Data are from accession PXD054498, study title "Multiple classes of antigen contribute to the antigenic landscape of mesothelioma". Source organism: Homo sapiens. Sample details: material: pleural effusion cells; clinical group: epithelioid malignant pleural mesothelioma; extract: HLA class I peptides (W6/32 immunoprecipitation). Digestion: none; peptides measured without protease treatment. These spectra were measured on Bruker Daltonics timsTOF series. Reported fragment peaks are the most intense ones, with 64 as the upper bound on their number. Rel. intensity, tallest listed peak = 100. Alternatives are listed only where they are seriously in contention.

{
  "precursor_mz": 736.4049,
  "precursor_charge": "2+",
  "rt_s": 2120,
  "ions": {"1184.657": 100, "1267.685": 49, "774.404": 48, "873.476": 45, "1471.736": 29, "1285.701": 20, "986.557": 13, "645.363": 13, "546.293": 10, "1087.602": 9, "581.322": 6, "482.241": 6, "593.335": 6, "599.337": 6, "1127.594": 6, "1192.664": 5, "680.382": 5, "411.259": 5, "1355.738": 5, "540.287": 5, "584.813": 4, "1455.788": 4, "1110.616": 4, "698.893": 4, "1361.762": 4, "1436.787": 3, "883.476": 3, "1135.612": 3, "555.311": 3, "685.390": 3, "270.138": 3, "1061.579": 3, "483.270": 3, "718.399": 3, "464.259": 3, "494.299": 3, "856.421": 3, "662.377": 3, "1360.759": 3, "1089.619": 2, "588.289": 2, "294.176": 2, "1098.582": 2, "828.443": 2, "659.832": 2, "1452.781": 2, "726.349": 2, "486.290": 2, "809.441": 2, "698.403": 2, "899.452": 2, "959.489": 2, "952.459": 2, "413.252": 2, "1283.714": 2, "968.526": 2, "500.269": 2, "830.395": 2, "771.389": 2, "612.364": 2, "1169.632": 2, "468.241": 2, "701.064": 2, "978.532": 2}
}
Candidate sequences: {"VSTPTLVEVSRNLG": 0.99}
Calculated monoisotopic mass: 1470.8042 Da
Mass error: -6.1 ppm
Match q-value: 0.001
Protein: Albumin (ALB, P02768)
Position in protein: 442-455
Peak labels: 546.293 y5, 645.363 y6, 774.404 y7, 873.476 y8, 986.557 y9, 1087.602 y10, 1184.657 y11, 1285.701 y12, 599.337 b6, 698.403 b7, 1169.632 b11, 698.893 b13(2+), 1267.685 y12-H2O, 270.138 b3-H2O, 468.241 b5-H2O, 581.322 b6-H2O, 809.441 b8-H2O, 411.259 int. PTLV